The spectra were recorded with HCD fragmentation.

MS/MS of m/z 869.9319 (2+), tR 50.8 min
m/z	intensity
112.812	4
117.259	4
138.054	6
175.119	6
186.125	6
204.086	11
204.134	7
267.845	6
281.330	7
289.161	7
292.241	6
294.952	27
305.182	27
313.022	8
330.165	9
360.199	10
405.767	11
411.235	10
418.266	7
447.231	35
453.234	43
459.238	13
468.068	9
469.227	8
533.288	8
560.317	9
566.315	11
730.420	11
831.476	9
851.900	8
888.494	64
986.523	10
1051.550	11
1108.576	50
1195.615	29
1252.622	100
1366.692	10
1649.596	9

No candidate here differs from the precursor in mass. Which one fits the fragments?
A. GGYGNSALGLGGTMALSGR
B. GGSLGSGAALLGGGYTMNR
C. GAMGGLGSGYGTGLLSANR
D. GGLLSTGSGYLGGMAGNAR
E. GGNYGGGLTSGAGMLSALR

C

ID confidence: high, 99%
Fragment annotation: y1 (175.119), y2 (289.161), y3 (360.199), y4 (447.231), y5 (560.317), y7 (730.420), y8 (831.476), y9 (888.494), y10 (1051.550), y11 (1108.576), y12 (1195.615), y13 (1252.622), b6-18 (469.227)